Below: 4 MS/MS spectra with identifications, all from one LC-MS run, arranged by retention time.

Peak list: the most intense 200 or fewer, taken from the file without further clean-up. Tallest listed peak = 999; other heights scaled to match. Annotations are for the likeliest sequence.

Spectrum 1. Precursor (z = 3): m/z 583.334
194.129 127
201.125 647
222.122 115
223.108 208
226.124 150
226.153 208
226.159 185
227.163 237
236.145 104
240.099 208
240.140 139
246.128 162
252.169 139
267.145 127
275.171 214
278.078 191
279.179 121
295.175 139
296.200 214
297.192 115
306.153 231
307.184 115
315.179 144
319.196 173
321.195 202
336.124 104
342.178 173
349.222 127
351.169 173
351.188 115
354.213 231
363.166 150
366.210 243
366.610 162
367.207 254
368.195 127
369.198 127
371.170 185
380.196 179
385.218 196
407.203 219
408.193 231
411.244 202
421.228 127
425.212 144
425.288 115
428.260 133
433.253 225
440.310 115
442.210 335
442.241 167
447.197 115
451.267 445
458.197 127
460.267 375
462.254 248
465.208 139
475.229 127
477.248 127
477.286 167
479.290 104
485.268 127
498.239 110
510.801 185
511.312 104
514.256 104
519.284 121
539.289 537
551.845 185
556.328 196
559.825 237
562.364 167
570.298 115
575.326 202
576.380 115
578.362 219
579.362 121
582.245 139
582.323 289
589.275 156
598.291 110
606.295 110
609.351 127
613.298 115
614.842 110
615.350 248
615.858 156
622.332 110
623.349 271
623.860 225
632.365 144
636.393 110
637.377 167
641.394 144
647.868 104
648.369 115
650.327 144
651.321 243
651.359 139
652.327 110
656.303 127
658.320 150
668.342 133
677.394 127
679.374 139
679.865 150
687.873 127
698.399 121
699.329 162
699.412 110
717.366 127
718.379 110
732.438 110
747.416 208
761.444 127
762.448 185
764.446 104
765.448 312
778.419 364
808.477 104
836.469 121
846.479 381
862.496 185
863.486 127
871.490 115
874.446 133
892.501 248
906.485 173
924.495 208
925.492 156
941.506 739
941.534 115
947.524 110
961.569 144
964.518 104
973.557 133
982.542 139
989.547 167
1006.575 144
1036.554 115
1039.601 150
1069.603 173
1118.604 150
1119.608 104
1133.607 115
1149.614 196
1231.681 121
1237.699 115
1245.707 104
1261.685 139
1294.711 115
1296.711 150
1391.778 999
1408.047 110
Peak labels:
275.171: y2 +KQ
941.506: y8
1069.603: y9 +K
1237.699: y11 +AP
1294.711: y12 +G
647.868: y12^2
1391.778: y13 +P
679.374: b7
609.351: b12^2
385.218: y3-18
514.256: y4-17
699.329: y6-17
924.495: y8-17
1149.614: y10-17
575.326: y10-17^2
687.873: y13-17^2
808.477: y15-17^2
201.125: a2
648.369: y12^2+i
925.492: y8-17+i
Leading candidate: DLKPGAPKPKANQQKQ [90%]

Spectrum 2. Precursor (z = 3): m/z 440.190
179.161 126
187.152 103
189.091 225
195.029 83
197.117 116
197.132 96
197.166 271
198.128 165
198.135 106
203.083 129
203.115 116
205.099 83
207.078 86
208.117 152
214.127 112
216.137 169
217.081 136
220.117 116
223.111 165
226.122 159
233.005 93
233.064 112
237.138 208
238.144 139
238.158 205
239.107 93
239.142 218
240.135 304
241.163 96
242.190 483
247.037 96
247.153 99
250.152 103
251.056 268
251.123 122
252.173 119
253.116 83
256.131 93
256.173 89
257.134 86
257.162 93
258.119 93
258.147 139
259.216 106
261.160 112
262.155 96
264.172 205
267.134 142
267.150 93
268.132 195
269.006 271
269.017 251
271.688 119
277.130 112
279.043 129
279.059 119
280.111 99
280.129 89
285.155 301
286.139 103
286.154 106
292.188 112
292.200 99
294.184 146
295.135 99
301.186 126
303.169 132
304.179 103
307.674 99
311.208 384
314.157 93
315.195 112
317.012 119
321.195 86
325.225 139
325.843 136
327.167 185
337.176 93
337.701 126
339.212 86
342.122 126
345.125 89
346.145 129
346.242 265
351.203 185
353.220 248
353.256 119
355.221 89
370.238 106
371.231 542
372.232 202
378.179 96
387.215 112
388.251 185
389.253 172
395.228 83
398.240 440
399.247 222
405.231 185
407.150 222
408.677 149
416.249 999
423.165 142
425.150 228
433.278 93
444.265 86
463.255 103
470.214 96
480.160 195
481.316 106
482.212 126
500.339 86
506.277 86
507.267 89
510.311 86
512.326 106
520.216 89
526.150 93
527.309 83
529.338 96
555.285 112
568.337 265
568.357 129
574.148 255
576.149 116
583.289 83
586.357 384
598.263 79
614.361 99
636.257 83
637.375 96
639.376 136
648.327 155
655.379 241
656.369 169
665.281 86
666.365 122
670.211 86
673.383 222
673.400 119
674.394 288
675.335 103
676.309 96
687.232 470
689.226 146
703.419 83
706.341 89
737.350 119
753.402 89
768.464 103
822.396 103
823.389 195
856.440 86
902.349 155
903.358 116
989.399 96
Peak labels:
317.012: y2 +C[+45.9877]C[+45.9877]
574.148: y4 +KE
687.232: y5 +L
902.349: y7 +SK
989.399: y8 +S
217.081: b2 +DT
279.059: y4-17^2
670.211: y5-17
903.358: y7+i
Leading candidate: DTISSKLKEC[+45.9877]C[+45.9877] [90%]

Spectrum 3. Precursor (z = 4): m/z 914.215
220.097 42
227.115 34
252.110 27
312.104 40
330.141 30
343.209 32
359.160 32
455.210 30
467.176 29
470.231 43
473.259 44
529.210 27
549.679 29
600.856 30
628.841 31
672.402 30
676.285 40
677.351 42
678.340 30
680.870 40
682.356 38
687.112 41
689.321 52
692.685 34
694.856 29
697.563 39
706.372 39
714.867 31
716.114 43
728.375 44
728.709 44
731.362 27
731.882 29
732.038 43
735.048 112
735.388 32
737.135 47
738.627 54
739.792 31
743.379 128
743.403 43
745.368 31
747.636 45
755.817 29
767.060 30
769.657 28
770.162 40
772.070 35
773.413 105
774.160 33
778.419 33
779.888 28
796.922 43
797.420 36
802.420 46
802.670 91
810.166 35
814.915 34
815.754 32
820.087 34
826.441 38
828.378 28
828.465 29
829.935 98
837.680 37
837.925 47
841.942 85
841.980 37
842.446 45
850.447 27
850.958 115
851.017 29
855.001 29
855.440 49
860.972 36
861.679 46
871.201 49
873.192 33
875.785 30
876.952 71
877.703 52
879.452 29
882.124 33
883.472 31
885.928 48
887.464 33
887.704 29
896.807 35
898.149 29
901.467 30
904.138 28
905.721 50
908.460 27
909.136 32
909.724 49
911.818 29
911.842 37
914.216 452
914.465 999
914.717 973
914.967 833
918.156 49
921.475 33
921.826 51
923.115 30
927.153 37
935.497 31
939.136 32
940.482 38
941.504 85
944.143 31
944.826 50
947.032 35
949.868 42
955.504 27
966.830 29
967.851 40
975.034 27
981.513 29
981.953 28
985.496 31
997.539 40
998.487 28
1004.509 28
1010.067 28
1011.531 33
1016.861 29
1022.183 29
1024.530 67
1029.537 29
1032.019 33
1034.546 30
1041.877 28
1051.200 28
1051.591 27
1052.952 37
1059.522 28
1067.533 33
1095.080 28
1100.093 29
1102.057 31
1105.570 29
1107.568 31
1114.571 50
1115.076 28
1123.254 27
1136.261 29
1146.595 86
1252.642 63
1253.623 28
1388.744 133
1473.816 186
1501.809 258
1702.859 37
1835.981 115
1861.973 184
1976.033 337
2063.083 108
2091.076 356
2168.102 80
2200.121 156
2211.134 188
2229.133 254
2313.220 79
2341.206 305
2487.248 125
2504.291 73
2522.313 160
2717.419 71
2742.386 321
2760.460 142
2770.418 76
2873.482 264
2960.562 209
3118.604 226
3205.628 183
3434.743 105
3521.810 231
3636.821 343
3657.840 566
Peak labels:
220.097: y2 +SN
773.413: b7
1388.744: b12
1501.809: b13 +L
850.447: b15^2 +PT
2091.076: b18 +YNN
1114.571: b19^2 +H
743.379: b19^3
2341.206: b20 +L
2504.291: b21 +Y
1252.642: b21^2
2760.460: b23 +KQ
2873.482: b24 +I
2960.562: b25 +S
3118.604: b27 +SA
3205.628: b28 +S
3434.743: b31 +TGA
3521.810: b32 +S
330.141: y4-18
676.285: y8-18
1253.623: y23-17^2
841.942: b15-17^2
2211.134: b19-17
1105.570: b19-18^2
2487.248: b21-17
2742.386: b23-18
343.209: a3
1473.816: a13
2063.083: a18
2313.220: a20
909.724: precursor-18^4
914.216: precursor^4
842.446: b15-17^2+i
914.465: precursor^4+i
914.717: precursor^4+2i
914.967: precursor^4+3i
1115.076: b19^2+i
Leading candidate: DRVITTSTRTWALPTYNNHLYKQISSASTGASN [90%]

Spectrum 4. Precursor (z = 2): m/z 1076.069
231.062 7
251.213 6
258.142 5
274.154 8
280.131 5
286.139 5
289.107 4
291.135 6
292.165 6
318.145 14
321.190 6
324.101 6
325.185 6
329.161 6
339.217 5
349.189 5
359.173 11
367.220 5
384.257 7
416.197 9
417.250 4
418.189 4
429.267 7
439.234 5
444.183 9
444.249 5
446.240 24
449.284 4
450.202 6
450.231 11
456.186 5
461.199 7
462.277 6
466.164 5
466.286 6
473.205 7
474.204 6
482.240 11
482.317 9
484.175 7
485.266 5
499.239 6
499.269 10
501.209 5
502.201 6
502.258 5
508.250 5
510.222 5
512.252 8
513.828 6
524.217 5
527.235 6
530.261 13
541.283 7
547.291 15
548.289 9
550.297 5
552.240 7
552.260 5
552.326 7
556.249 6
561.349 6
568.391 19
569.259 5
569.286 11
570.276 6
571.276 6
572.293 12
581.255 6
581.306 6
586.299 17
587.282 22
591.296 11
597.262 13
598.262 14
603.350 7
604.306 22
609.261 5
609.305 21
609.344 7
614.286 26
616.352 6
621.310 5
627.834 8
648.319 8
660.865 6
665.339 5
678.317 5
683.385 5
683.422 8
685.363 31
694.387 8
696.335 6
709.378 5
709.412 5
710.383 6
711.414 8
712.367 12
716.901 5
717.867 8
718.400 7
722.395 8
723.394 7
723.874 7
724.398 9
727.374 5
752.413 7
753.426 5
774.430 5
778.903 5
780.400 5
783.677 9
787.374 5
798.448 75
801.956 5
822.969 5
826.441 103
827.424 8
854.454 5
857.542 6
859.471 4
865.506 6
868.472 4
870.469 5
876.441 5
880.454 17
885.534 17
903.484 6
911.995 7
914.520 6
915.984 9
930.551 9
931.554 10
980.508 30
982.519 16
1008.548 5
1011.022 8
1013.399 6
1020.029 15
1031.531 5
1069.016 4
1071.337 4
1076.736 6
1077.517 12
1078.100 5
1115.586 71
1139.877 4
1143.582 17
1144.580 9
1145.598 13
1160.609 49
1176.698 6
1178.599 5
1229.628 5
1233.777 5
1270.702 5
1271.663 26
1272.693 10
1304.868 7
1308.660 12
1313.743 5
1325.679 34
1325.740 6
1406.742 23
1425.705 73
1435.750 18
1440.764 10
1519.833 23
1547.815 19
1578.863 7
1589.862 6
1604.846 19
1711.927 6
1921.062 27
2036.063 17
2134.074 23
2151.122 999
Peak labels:
450.231: y4
547.291: y5 +P
604.306: y6 +G
880.454: y8 +YL
1008.548: y9 +K
586.299: y10^2 +Y
1325.679: y12 +PG
1921.062: y18
2036.063: y19 +D
231.062: b2 +DD
444.183: b4 +GR
501.209: b5 +G
614.286: b6 +L
826.441: b8 +VL
980.508: b10 +PG
1143.582: b11 +Y
572.293: b11^2
1271.663: b12 +K
717.867: b13^2 +Y
1547.815: b14 +L
1604.846: b15 +G
286.139: y3-17
530.261: y5-17
587.282: y6-17
1308.660: y12-17
484.175: b5-17
597.262: b6-17
696.335: b7-17
482.240: b10-17^2
627.834: b12-17^2
915.984: b17-18^2
473.205: a5
798.448: a8
1115.586: a11
2151.122: precursor
318.145: int PGY
446.240: int PGYK
512.252: int GYKY
609.305: int PGYKY
548.289: y5+i
1144.580: b11+i
Leading candidate: DDGRGLVLPGYKYLGPFNGL [99%]

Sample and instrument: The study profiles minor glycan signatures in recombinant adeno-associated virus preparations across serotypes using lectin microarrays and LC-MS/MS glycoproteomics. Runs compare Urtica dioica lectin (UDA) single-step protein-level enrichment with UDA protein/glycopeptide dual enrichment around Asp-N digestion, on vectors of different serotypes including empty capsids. Recorded for this sample: organism: adeno-associated virus (recombinant vector); material: purified recombinant AAV vector preparation. The proteins had been digested by Asp-N. MS instrument: timsTOF fleX MALDI-2.